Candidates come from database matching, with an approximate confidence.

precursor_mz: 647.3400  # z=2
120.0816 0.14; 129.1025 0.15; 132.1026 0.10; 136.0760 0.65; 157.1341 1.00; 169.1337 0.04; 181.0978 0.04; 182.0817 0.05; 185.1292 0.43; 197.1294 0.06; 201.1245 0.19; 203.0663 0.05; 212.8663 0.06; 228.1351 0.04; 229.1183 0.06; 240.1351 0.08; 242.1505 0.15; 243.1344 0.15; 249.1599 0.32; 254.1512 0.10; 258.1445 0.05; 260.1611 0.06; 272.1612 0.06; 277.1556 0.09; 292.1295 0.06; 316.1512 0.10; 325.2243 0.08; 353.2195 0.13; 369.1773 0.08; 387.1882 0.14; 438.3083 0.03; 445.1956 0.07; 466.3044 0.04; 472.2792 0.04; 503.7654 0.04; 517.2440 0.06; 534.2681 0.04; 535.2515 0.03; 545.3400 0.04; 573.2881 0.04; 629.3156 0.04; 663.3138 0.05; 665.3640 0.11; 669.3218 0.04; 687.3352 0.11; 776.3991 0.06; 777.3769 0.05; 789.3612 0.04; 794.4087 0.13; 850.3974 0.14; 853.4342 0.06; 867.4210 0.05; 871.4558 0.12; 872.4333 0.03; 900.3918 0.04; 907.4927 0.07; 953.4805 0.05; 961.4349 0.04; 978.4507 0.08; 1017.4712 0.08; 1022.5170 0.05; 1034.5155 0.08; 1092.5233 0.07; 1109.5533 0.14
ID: ALSDIEKNYQL - 0.99
Formula: C57H92N14O20; Calculated mass: 1292.6612 Da; Precursor mass error: +3.3 ppm; Share of listed intensity explained: 67%; Backbone bonds with an ion: 8 of 10; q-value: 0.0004; From protein: Serine/threonine-protein kinase Nek2 (NEK2, P51955); Measured neutral mass: 1292.665 Da
Fragment ions:
120.0816 0.14 <unassigned>; 129.1025 0.15 <unassigned>; 132.1026 0.10 <y1>; 136.0760 0.65 <immonium Y>; 157.1341 1.00 <a2>; 169.1337 0.04 <unassigned>; 181.0978 0.04 <unassigned>; 182.0817 0.05 <unassigned>; 185.1292 0.43 <b2>; 197.1294 0.06 <unassigned>; 201.1245 0.19 <int. LS>; 203.0663 0.05 <int. SD>; 212.8663 0.06 <unassigned>; 228.1351 0.04 <unassigned>; 229.1183 0.06 <int. DI>; 240.1351 0.08 <int. EK-H2O>; 242.1505 0.15 <y2-H2O>; 243.1344 0.15 <y2-NH3>; 249.1599 0.32 <unassigned>; 254.1512 0.10 <b3-H2O>; 258.1445 0.05 <int. EK>; 260.1611 0.06 <y2>; 272.1612 0.06 <b3>; 277.1556 0.09 <unassigned>; 292.1295 0.06 <int. YQ>; 316.1512 0.10 <int. LSD>; 325.2243 0.08 <unassigned>; 353.2195 0.13 <unassigned>; 369.1773 0.08 <b4-H2O>; 387.1882 0.14 <b4>; 438.3083 0.03 <unassigned>; 445.1956 0.07 <int. SDIE>; 466.3044 0.04 <unassigned>; 472.2792 0.04 <unassigned>; 503.7654 0.04 <unassigned>; 517.2440 0.06 <unassigned>; 534.2681 0.04 <int. KNYQ>; 535.2515 0.03 <int. EKNY>; 545.3400 0.04 <unassigned>; 573.2881 0.04 <unassigned>; 629.3156 0.04 <b6>; 663.3138 0.05 <unassigned>; 665.3640 0.11 <y5>; 669.3218 0.04 <unassigned>; 687.3352 0.11 <unassigned>; 776.3991 0.06 <y6-H2O>; 777.3769 0.05 <y6-NH3>; 789.3612 0.04 <unassigned>; 794.4087 0.13 <y6>; 850.3974 0.14 <unassigned>; 853.4342 0.06 <unassigned>; 867.4210 0.05 <unassigned>; 871.4558 0.12 <b8>; 872.4333 0.03 <unassigned>; 900.3918 0.04 <unassigned>; 907.4927 0.07 <y7>; 953.4805 0.05 <unassigned>; 961.4349 0.04 <unassigned>; 978.4507 0.08 <unassigned>; 1017.4712 0.08 <unassigned>; 1022.5170 0.05 <y8>; 1034.5155 0.08 <b9>; 1092.5233 0.07 <y9-NH3>; 1109.5533 0.14 <y9>

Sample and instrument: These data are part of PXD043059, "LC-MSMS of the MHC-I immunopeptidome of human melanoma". This one is from Homo sapiens. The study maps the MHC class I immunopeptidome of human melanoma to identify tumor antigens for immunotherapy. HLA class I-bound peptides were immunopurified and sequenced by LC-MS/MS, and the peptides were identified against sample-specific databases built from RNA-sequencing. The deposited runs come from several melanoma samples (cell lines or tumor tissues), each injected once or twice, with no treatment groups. Sample details: extract: MHC class I immunoprecipitated peptides. Enzyme: none (no digestion step). Acquired on orbitrap.